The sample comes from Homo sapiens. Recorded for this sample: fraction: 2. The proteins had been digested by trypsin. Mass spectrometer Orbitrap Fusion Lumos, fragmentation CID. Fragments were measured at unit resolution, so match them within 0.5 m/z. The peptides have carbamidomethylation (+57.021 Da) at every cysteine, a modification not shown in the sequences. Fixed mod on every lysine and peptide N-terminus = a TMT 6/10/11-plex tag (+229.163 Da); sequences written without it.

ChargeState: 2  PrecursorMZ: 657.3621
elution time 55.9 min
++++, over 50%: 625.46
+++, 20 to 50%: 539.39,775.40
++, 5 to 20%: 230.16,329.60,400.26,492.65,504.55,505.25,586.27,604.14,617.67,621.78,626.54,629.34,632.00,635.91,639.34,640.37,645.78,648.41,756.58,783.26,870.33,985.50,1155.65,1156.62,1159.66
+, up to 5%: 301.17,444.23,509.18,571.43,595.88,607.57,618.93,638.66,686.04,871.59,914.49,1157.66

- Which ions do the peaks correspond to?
  m/z 539.39: y2
m/z 914.49: y5
m/z 985.50: y6
m/z 400.26: b2
m/z 775.40: b5
m/z 301.17: a1
m/z 648.41: parent-H2O 2+

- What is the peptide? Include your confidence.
  VAMEDYK
Reliability: 0.90
Also possible: -